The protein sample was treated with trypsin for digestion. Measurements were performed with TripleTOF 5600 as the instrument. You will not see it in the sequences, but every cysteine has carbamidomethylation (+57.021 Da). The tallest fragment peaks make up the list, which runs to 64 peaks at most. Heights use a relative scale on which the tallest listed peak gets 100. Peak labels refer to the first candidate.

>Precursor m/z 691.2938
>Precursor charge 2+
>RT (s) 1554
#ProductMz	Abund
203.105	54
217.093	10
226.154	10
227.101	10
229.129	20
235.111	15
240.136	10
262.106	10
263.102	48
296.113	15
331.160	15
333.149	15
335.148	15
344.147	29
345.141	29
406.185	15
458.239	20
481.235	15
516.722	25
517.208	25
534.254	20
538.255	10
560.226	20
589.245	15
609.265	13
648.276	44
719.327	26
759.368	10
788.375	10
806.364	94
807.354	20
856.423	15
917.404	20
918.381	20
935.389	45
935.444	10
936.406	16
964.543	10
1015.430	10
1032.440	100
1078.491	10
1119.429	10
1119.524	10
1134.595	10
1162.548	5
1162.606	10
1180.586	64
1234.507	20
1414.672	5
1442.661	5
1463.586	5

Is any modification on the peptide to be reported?
Negative.

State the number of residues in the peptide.
12 residues long.

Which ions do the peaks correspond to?
335.148 y2 +CR, 406.185 y3 +A, 534.254 y4 +Q, 648.276 y5 +N, 719.327 y6 +A, 806.364 y7 +S, 935.389 y8 +E, 1032.440 y9 +P, 516.722 y9^2, 1234.507 y11 +DS, 263.102 b2 +FD, 917.404 y8-H2O, 918.381 y8-NH3, 1015.430 y9-NH3, 235.111 a2, 227.101 int(PE)

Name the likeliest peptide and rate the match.
FDSPESANQACR
Est. probability: 0.99